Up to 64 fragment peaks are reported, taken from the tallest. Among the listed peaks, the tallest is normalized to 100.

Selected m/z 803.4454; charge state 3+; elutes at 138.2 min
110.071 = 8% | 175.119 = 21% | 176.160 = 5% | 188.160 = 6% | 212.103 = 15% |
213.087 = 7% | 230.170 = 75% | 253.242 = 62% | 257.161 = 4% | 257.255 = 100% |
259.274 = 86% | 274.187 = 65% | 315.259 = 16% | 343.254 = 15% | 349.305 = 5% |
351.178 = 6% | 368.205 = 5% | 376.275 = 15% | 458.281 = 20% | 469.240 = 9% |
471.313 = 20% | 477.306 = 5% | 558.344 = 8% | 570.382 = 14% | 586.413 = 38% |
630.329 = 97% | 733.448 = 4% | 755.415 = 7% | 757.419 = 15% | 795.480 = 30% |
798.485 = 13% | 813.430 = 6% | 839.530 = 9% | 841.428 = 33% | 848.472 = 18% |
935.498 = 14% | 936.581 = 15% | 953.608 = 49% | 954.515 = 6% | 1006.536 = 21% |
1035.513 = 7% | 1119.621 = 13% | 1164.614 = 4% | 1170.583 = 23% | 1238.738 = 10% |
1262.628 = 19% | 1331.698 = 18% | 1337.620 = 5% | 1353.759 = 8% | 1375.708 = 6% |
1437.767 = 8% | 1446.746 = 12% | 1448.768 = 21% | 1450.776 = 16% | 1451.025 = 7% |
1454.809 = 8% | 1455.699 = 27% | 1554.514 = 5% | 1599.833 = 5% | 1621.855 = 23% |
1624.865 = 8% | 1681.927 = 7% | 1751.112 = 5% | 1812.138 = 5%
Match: (tmt)-LDGDPNITDLGDPNRPLK(tmt)
Confidence in the match: 99%
Formula: C99[13C]8H176N26[15N]2O34
Precursor mass error: +1.3 ppm
Explained intensity: 39%
From protein: Mitochondria-eating protein C-terminal domain-containing protein (MGAL_10B052415, A0A8B6DQT5)
Position in protein: 420-437
Measured neutral mass: 2407.314 Da
Residues the ladder does not order: G3-D4, L10-D12, P13-R15, P16-L17
Ions assigned:
230.17	intact tag
315.26	a1
343.25	b1
368.21	internal PNR
376.28	y1
458.28	b2
477.31	y6^2
586.41	y3
630.33	b4
813.43	a6
839.53	y5-17
841.43	b6
936.58	y6-17
953.61	y6
954.52	b7
1170.58	b9
1238.74	y9
1353.76	y10
1454.81	y11
1455.70	b12
1681.93	y13

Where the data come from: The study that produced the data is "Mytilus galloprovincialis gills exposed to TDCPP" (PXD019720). Organism of origin: Mytilus galloprovincialis. Conditions of this sample: run type: fraction series; material: gills; mixed conditions: control, solvent control (acetone) and TDCPP 10 µg/L at 7 and 28 days; extract: high pH reversed-phase peptide fraction; fraction: fraction 4. Proteolysis: trypsin. MS instrument: LTQ Orbitrap Elite.